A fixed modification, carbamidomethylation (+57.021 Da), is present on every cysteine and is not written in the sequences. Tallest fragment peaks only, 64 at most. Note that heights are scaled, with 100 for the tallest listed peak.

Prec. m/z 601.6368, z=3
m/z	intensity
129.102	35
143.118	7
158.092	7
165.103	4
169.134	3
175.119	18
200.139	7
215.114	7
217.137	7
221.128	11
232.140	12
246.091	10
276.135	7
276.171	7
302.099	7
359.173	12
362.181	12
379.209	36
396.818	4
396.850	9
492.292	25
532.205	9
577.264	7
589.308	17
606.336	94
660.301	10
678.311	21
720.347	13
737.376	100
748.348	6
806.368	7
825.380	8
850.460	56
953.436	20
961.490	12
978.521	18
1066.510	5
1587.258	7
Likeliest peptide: FKDGETFQLMNLFGR - 0.95
Mods: none; Monoisotopic mass: 1801.8821 Da; Mass error: +3.6 ppm; Matched intensity: 82%; Bonds covered: 11 of 14; Taxon: Rattus norvegicus; Observed mass: 1801.889 Da; Specificity: one end was not made by the enzyme; Residues whose order the peaks leave open: F1-K2, D3-E5
Ion assignments: 737.376: y6, 606.336: y5, 850.460: y7, 379.209: y3, 492.292: y4, 678.311: b6, 953.436: b8, 175.119: y1, 978.521: y8, 589.308: y5-NH3, 720.347: y6-NH3, 362.181: y3-NH3, 232.140: y2, 961.490: y8-NH3, 359.173: internal-LMN, 246.091: internal-MN, 660.301: b6-H2O, 825.380: b7, 302.099: internal-DGE, 215.114: y2-NH3, 276.171: b2, 577.264: b5, 276.135: internal-FQ, 158.092: y1-NH3, 1066.510: b9

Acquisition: Sample source (organism): Rattus norvegicus. Sample conditions: method: nanoLC-MS/MS, data-dependent acquisition, label-free. The proteins were cleaved with trypsin.